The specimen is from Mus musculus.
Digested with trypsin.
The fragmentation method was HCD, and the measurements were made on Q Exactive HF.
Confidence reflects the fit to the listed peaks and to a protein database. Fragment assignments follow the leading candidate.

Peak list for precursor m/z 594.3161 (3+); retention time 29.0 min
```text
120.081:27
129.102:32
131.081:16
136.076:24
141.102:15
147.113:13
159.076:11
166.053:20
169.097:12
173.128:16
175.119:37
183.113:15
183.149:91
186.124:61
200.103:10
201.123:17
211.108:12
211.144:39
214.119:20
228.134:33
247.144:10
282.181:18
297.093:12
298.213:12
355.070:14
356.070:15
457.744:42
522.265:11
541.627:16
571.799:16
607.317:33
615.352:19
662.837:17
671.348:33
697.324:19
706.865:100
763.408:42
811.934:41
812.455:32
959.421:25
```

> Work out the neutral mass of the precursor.
In daltons, 1779.926, from (m/z − 1.00728) × 3.

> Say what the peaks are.
a2+ at 131.081, b2+ at 159.076, y1+ at 175.119, int PL-CO at 183.149, int NV-CO at 186.124, int AQ at 200.103, int PL at 211.144, int NV at 214.119, a3+ at 228.134, int PLA at 282.181, y8++ at 457.744, y9++ at 522.265, y15+++ at 541.627, y10++ at 571.799, y11++ at 607.317, y12-NH3++ at 662.837, y12++ at 671.348, y13++ at 706.865, y14++ at 763.408, y15++ at 811.934

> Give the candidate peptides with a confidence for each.
GTPLAQAVEGPSENVRR - confident